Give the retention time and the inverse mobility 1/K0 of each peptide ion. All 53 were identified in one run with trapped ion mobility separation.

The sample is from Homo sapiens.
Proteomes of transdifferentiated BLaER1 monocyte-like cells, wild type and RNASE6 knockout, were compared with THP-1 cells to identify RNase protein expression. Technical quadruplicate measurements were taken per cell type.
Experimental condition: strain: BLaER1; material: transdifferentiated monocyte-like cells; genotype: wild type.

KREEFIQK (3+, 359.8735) RT 5.7 min; 1/K0 = 0.687
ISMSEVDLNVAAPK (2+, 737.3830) RT 63.3 min; 1/K0 = 1.050
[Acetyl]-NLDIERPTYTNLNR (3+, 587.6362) RT 52.2 min; 1/K0 = 0.840
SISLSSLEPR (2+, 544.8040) RT 55.6 min; 1/K0 = 0.880
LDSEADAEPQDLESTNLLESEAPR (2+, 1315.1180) RT 69.5 min; 1/K0 = 1.315
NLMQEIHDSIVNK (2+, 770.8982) RT 67.4 min; 1/K0 = 1.018
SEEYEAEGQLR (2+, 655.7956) RT 19.7 min; 1/K0 = 0.915
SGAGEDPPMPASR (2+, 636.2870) RT 16.0 min; 1/K0 = 0.881
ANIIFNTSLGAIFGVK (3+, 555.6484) RT 89.8 min; 1/K0 = 0.837
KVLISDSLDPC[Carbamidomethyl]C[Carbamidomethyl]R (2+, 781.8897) RT 39.4 min; 1/K0 = 1.017
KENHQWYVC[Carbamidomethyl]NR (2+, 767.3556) RT 10.7 min; 1/K0 = 0.965
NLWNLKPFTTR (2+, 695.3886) RT 67.0 min; 1/K0 = 0.982
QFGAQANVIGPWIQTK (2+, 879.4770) RT 73.0 min; 1/K0 = 1.094
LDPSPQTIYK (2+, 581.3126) RT 33.2 min; 1/K0 = 0.874
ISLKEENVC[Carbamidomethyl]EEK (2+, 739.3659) RT 19.6 min; 1/K0 = 0.989
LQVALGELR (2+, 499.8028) RT 52.8 min; 1/K0 = 0.830
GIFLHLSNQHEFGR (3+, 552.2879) RT 47.4 min; 1/K0 = 0.860
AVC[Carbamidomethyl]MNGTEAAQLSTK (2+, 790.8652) RT 34.7 min; 1/K0 = 1.021
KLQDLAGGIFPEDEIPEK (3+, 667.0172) RT 70.7 min; 1/K0 = 0.901
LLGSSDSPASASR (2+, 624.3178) RT 17.5 min; 1/K0 = 0.900
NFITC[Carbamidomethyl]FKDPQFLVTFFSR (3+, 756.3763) RT 90.7 min; 1/K0 = 0.885
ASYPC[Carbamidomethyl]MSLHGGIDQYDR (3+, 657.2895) RT 49.5 min; 1/K0 = 0.846
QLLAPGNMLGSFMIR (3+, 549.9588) RT 87.2 min; 1/K0 = 0.891
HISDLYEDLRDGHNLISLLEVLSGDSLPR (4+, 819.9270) RT 95.1 min; 1/K0 = 0.925
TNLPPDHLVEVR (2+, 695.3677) RT 37.1 min; 1/K0 = 0.997
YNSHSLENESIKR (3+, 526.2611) RT 11.0 min; 1/K0 = 0.802
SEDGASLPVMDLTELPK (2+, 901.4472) RT 81.4 min; 1/K0 = 1.079
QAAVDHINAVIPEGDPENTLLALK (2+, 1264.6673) RT 77.9 min; 1/K0 = 1.317
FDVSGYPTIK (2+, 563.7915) RT 51.4 min; 1/K0 = 0.865
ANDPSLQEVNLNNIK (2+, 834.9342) RT 56.6 min; 1/K0 = 1.053
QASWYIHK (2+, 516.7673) RT 18.6 min; 1/K0 = 0.832
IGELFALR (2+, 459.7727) RT 64.4 min; 1/K0 = 0.807
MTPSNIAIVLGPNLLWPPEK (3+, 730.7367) RT 90.6 min; 1/K0 = 0.993
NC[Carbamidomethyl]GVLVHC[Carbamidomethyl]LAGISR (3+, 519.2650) RT 47.3 min; 1/K0 = 0.797
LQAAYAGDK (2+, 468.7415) RT 9.5 min; 1/K0 = 0.787
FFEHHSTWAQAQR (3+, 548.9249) RT 20.8 min; 1/K0 = 0.838
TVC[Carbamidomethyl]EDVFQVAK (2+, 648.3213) RT 49.3 min; 1/K0 = 0.925
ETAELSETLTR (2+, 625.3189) RT 32.2 min; 1/K0 = 0.922
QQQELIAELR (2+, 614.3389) RT 45.8 min; 1/K0 = 0.939
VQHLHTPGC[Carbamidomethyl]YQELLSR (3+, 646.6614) RT 40.8 min; 1/K0 = 0.845
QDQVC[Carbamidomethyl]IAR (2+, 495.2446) RT 12.7 min; 1/K0 = 0.819
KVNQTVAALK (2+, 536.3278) RT 9.1 min; 1/K0 = 0.882
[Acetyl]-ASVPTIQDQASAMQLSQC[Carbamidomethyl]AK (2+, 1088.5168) RT 62.6 min; 1/K0 = 1.205
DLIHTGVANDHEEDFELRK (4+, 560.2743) RT 45.6 min; 1/K0 = 0.818
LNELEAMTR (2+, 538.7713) RT 36.3 min; 1/K0 = 0.871
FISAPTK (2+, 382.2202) RT 14.9 min; 1/K0 = 0.737
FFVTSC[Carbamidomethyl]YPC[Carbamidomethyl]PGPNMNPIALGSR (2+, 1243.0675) RT 80.3 min; 1/K0 = 1.266
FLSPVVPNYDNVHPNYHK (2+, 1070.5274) RT 50.9 min; 1/K0 = 1.191
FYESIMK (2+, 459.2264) RT 35.3 min; 1/K0 = 0.792
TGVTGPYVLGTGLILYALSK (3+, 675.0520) RT 94.0 min; 1/K0 = 0.965
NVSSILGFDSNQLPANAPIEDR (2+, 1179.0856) RT 78.7 min; 1/K0 = 1.240
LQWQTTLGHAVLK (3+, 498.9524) RT 58.0 min; 1/K0 = 0.798
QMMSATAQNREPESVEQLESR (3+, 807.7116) RT 39.5 min; 1/K0 = 0.900